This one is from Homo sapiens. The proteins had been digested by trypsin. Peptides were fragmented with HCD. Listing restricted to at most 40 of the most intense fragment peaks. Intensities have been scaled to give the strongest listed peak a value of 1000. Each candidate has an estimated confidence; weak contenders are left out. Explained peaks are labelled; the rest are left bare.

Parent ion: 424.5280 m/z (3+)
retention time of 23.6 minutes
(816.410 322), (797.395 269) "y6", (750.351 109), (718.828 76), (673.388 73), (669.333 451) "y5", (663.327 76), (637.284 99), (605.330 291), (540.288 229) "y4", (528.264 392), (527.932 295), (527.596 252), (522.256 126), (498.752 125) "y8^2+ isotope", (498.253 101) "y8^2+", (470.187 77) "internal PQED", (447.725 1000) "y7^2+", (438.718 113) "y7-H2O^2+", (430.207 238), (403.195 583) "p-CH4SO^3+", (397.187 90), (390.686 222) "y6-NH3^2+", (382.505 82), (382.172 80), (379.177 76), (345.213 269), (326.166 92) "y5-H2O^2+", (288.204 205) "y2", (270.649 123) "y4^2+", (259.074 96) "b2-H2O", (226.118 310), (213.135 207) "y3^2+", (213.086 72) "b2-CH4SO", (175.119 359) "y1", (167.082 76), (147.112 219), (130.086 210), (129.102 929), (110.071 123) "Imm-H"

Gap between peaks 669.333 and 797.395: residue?
Gap of 128.062 observed, consistent with residue mass 128.059 for glutamine (Q).

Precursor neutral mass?
Subtract 1.00728 from the m/z and multiply the result by 3: 1270.562 Da.

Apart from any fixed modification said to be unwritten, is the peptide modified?
Yes, modified as follows: oxidation on M1.

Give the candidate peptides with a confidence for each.
  M[+15.9949]ETPQEDHLR: 0.99